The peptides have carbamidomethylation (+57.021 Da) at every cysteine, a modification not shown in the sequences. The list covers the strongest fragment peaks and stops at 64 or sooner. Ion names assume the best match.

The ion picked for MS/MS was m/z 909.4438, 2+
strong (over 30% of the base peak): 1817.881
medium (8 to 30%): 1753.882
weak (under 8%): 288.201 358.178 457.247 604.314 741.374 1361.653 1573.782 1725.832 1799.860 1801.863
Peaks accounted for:
| m/z | ion |
|---|---|
| 288.201 | y2 |
| 1573.782 | y15 |
| 358.178 | b3 |
| 457.247 | b4 |
| 604.314 | b5 |
| 741.374 | b6 |
| 1817.881 | prec |
Matches: {"M(ox)PLVFHGGSGSELSDIR": "fairly confident, 90%"}
Molecular formula: C78H124N22O26S | Calculated mass: 1816.8778 Da | Precursor mass error: -2.6 ppm | Cleavages seen: 6 of 16 | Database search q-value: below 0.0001 | Protein match: Fructose-bisphosphate aldolase (Amuc_0721, B2UQ23) | Stretches of unproven order: M1-P2, G7-D15, I16-R17

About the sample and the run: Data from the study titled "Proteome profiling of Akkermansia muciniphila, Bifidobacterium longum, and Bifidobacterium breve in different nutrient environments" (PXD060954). Species of origin: Akkermansia muciniphila ATCC BAA-835. Digestion was done with trypsin. The instrument used was timsTOF Pro.